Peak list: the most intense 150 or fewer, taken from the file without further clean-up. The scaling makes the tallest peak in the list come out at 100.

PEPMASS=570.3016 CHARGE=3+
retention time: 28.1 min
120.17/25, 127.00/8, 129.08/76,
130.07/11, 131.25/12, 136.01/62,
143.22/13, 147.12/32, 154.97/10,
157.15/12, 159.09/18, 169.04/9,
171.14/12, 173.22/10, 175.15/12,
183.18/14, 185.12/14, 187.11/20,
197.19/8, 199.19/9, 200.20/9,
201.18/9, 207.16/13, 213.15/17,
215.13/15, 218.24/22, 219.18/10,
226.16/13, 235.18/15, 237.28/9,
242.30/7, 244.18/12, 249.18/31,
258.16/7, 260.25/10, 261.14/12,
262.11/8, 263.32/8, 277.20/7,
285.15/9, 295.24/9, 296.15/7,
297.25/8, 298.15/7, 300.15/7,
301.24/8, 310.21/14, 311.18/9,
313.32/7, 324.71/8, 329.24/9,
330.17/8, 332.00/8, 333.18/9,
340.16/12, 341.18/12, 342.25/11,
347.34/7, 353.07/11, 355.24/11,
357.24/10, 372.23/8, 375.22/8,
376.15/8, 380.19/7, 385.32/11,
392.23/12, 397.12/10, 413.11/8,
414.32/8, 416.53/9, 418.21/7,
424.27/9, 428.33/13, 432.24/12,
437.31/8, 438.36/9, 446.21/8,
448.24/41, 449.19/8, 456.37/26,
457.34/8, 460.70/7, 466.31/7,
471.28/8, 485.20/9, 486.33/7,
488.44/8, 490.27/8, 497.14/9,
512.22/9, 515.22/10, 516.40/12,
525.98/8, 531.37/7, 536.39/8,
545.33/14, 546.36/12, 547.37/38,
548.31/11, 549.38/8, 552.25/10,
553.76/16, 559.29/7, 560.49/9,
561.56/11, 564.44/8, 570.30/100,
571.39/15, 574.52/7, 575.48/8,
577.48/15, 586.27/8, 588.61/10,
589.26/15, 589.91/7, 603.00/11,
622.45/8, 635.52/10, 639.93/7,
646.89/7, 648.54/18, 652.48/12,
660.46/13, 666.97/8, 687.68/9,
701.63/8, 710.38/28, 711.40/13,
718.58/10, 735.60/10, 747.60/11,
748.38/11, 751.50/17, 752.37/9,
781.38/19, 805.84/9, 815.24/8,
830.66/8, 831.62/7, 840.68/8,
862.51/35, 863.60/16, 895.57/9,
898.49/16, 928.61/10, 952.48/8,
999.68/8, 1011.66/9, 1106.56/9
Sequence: VDKIFGPGNAYVTEAK (99%)
Modified residues: none
Elemental formula: C78H121N19O24
Calculated monoisotopic mass: 1707.8832 Da
Precursor mass error: -0.1 ppm
Bonds covered: 11 of 15
Protein: Histidinol dehydrogenase (hisD, P57201)
Neutral mass: 1707.883 Da
Order not fixed by the main ion series: V1-D2, K3-I4, G8-N9, T13-E14
Labelled peaks: [(147.12, "y1"), (218.24, "y2"), (448.24, "y4"), (547.37, "y5"), (710.38, "y6"), (781.38, "y7"), (952.48, "y9"), (1106.56, "y11"), (553.76, "y11^2+"), (215.13, "b2"), (456.37, "b4"), (660.46, "b6"), (129.08, "y1-H2O"), (329.24, "y3-H2O"), (187.11, "a2"), (120.17, "imm(F)"), (136.01, "imm(Y)"), (449.19, "y4 13C"), (457.34, "b4 13C"), (548.31, "y5 13C"), (711.40, "y6 13C")]

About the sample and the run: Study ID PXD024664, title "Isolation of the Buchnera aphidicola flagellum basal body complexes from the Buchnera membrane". Biological source: Buchnera aphidicola str. APS (Acyrthosiphon pisum). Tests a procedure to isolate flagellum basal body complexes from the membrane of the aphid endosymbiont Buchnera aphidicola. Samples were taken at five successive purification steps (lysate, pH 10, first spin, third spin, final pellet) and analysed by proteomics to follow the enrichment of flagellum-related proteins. Recorded for this sample: strain: APS (symbiont of Acyrthosiphon pisum); material: Buchnera cells isolated from pea aphids; host: Acyrthosiphon pisum line LSR1, 4th instar. Proteins were cut into peptides with trypsin. Instrument | Orbitrap Fusion. The fragment scans are low resolution (about ±0.5 m/z).